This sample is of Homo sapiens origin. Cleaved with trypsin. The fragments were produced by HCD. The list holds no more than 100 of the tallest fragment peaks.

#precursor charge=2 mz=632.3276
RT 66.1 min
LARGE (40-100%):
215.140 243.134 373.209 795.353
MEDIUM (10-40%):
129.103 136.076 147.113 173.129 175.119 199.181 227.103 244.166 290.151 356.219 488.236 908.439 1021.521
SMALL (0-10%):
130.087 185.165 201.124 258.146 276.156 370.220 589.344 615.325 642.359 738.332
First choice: IELLGSYDPQ(+0.98)K
How sure: confident, 99%
Modified residues: deamidation on Q10; Calculated mass: 1262.6394 Da; Precursor error: +1.0 ppm; Taxon: Homo sapiens
Peaks accounted for:
ion	m/z
y1-H2O	129.103
y1-NH3	130.087
immonium Y	136.076
y1	147.113
a2	215.140
internal PQ(+0.98)	227.103
b2	243.134
y2-H2O	258.146
y2	276.156
b3	356.219
y3	373.209
y4	488.236
y6	738.332
y7	795.353
y8	908.439
y9	1021.521